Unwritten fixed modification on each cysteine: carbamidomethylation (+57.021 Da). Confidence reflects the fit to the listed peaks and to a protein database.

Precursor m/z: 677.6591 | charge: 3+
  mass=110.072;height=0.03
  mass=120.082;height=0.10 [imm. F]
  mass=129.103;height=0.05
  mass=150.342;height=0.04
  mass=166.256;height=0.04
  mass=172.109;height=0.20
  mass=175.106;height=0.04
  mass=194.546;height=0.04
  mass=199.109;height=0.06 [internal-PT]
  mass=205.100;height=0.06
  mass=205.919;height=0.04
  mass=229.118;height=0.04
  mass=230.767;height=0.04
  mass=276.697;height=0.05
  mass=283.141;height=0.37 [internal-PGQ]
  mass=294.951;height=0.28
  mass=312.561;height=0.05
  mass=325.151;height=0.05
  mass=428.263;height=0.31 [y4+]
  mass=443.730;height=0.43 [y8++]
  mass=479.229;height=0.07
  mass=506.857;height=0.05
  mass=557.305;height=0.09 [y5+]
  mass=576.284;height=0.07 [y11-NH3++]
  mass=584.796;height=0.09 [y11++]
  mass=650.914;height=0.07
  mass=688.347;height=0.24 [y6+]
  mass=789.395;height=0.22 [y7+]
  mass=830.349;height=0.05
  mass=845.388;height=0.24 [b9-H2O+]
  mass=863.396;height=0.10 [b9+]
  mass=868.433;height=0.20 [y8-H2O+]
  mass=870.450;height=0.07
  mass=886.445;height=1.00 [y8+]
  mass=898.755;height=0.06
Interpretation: EGSGIASNFPGQPTMEPVGR
Chance of being right: 90%
PTMs: none
Calculated monoisotopic mass: 2029.9527 Da
Precursor error: +1.3 ppm
Share of listed intensity explained: 71%
Backbone bonds with an ion: 6 of 19
Taxon: Homo sapiens

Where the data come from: The origin of the sample is Homo sapiens. Protease used: trypsin. Precursors were fragmented using HCD.